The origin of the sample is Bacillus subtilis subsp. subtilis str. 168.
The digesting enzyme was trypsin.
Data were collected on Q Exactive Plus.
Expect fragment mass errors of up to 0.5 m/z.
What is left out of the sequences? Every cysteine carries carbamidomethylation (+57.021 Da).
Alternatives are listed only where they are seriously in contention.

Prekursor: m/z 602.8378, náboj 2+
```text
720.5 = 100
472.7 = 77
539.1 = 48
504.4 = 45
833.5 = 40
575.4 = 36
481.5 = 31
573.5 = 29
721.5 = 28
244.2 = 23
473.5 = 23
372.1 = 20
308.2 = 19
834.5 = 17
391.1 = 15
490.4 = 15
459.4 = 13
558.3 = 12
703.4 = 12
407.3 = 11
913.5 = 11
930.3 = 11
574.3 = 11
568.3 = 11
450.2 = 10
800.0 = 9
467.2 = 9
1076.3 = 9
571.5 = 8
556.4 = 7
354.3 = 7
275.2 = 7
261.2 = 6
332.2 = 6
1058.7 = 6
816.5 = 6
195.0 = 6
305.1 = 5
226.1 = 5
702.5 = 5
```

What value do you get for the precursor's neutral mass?
Subtract 1.00728 from the m/z and multiply the result by 2: 1203.661 Da.

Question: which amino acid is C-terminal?
It is lysine (K).

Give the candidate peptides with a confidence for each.
GADQIFNALKK [99%]

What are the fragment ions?
- b3-H2O, 226.1
- b3, 244.2
- y2, 275.2
- b4-H2O, 354.3
- b4, 372.1
- y4, 459.4
- b5-H2O, 467.2
- y8++, 481.5
- y9++, 539.1
- y5-NH3, 556.4
- y5, 573.5
- y5 M+1, 574.3
- y6-H2O, 702.5
- y6-NH3, 703.4
- y6, 720.5
- y6 M+1, 721.5
- y7-NH3, 816.5
- y7, 833.5
- y7 M+1, 834.5
- b9-NH3, 913.5
- b9, 930.3

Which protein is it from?
ATP-dependent zinc metalloprotease FtsH (ftsH, P37476), residues 85 to 95.